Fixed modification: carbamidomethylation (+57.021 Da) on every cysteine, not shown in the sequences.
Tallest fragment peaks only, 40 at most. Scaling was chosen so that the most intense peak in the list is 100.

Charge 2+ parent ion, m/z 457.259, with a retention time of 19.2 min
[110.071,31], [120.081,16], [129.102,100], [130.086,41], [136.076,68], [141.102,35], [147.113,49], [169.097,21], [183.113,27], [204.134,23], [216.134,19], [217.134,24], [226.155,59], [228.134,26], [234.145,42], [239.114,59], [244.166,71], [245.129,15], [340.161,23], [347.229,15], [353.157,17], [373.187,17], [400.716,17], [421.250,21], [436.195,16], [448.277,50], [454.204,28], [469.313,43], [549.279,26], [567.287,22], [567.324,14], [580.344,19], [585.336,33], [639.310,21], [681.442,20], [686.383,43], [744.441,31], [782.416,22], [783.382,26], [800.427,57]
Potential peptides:
* INTHTLSK: 0.99
Formula: C39H68N12O13
Intensity explained: 52%
Protein match: Rho guanine nucleotide exchange factor 37 (ARHGEF37, A1IGU5)
Location: 238-245
Protein's organism: Homo sapiens
Annotation:
[110.071,31] immonium H, [120.081,16] none, [129.102,100] y1-H2O, [130.086,41] y1-NH3, [136.076,68] none, [141.102,35] none, [147.113,49] y1, [169.097,21] none, [183.113,27] none, [204.134,23] none, [216.134,19] y2-H2O, [217.134,24] none, [226.155,59] none, [228.134,26] b2, [234.145,42] y2, [239.114,59] none, [244.166,71] none, [245.129,15] none, [340.161,23] THT internal, [347.229,15] y3, [353.157,17] NTH internal, [373.187,17] none, [400.716,17] y7²⁺, [421.250,21] none, [436.195,16] none, [448.277,50] y4, [454.204,28] NTHT internal, [469.313,43] none, [549.279,26] b5-H2O, [567.287,22] b5, [567.324,14] y5-H2O, [580.344,19] none, [585.336,33] y5, [639.310,21] none, [681.442,20] none, [686.383,43] y6, [744.441,31] none, [782.416,22] y7-H2O, [783.382,26] none, [800.427,57] y7

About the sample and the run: The biological source of the sample is Homo sapiens. The sample: clinical group: histologically normal; time: adult; material: testis; extract: basic reversed-phase peptide fractionation; method: basic reversed-phase fractionation, LTQ Orbitrap Elite; fraction: 01. The sample was digested using trypsin. Fragmented using HCD.